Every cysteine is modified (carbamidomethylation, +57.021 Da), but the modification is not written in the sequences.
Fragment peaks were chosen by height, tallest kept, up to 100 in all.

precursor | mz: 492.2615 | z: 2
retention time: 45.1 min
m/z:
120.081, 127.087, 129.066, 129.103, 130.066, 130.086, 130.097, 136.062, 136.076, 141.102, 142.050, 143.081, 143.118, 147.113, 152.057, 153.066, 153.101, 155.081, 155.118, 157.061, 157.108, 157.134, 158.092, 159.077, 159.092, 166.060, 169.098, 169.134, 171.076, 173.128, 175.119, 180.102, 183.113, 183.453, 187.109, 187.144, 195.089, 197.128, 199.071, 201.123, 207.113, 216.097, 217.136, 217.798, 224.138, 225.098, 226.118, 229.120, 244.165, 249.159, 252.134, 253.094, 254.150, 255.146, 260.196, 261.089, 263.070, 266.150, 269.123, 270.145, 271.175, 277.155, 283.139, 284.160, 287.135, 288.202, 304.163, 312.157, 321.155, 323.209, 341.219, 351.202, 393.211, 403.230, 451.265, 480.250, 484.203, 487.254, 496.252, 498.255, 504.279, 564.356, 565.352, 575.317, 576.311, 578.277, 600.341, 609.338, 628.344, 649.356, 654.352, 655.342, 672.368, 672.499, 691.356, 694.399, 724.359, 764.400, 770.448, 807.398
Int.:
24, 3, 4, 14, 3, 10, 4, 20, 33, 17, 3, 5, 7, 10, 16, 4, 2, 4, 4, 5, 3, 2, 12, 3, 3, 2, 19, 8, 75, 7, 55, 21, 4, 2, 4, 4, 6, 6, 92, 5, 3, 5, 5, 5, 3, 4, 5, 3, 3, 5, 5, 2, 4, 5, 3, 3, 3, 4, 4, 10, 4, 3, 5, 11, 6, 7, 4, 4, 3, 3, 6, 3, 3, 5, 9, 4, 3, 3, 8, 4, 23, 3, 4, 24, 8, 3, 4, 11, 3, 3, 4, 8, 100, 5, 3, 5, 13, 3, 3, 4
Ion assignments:
  175.119 y1+ +R
  304.163 y2+ +E
  403.230 y3+ +V
  504.279 y4+ +T
  575.317 y5+ +A
  672.368 y6+ +P
  142.050 b1+ +(+26.02)-D
  199.071 b2+ +G
  312.157 b3+ +I
  480.250 b5+ +PA
  157.108 y1-H2O+
  158.092 y1-NH3+
  287.135 y2-NH3+
  487.254 y4-NH3+
  654.352 y6-H2O+
  655.342 y6-NH3+
  171.076 a2+
  284.160 a3+
  141.102 int. PA-CO
  169.098 int. PA
  173.128 int. TV-CO
  183.113 int. TV-H2O
  201.123 int. TV
  229.120 int. VE
  252.134 int. PAT-H2O
  270.145 int. PAT
  498.255 int. PATVE
Likeliest peptide: (+26.02)-DGIPATVER (confidence 85%)
Modified residues: an acetaldehyde adduct on the N-terminus; Calculated mass: 982.5084 Da; Mass error: +0.1 ppm; Explained intensity: 54%; Cleavages seen: 8 of 8; Protein: Large ribosomal subunit protein uL2 (rplB, B4F1I7); Precursor neutral mass: 982.508 Da; Order not fixed by the main ion series: none

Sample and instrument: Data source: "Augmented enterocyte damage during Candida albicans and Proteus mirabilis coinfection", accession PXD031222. The study's record names Candida albicans and Proteus mirabilis HI4320. The study asks why coinfection of enterocytes with Candida albicans and Proteus mirabilis causes more host cell damage than either microbe alone. For proteomics, P. mirabilis was grown in plain cell culture medium (KBM) or in Candida-conditioned KBM (CCM) for 5 h. Bacterial pellets (proteome) and supernatants (secretome) were analysed to compare hemolysin HpmA abundance. Recorded for this sample: strain: HI4320; medium: KBM cell culture medium; treatment: none (unconditioned medium); time: 5 h. The proteins had been digested by trypsin. These spectra were measured on Q Exactive HF.